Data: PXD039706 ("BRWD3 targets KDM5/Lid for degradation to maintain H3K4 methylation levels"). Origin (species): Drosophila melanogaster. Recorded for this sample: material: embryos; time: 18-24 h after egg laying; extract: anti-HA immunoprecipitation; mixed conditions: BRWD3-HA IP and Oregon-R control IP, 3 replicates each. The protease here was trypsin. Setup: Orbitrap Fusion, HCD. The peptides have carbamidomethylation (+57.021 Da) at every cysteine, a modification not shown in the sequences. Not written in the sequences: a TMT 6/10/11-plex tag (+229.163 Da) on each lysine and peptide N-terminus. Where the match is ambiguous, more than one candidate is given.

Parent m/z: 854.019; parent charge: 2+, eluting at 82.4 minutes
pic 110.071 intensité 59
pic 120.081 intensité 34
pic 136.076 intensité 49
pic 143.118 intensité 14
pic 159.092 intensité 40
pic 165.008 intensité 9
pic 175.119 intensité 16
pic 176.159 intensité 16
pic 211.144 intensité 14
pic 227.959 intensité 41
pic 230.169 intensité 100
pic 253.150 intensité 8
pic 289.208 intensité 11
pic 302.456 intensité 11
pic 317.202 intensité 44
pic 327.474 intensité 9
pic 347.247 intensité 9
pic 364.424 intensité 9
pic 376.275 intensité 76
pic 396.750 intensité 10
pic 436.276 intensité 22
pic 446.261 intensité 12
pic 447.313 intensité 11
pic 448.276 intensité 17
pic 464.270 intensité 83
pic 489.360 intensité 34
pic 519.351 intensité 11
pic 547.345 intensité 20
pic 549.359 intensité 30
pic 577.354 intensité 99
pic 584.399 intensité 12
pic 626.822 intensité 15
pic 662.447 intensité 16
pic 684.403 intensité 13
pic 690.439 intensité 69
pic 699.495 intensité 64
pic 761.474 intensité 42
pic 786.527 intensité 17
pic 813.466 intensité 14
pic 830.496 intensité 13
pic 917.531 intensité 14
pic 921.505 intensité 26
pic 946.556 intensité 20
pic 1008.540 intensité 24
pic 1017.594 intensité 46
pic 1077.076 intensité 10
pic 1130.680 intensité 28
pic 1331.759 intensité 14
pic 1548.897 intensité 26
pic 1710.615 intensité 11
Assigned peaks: 376.275 is y1; 489.360 is y2; 699.495 is y4; 786.527 is y5; 946.556 is y6; 1017.594 is y7; 1130.680 is y8; 317.202 is b1; 464.270 is b2; 577.354 is b3; 690.439 is b4; 761.474 is b5; 921.505 is b6; 1008.540 is b7; 1331.759 is b10; 446.261 is b2-18; 289.208 is a1; 436.276 is a2; 549.359 is a3; 662.447 is a4; 211.144 is internal PL; 120.081 is F immonium; 230.169 is tag ion
Peptide matches:
  SFIIACSPLLK (0.99)
Mods: only the fixed ones | Elemental formula: C74[13C]8H137N15[15N]2O19S | Calculated monoisotopic mass: 1706.0206 Da | Explained intensity: 66% | Bonds covered: 9 of 10 | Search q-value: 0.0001 | Protein match: Lethal (3) 80Fj, isoform A (l(3)80Fj, Q7PLL6) | Taxon: Drosophila melanogaster | Observed mass: 1706.023 Da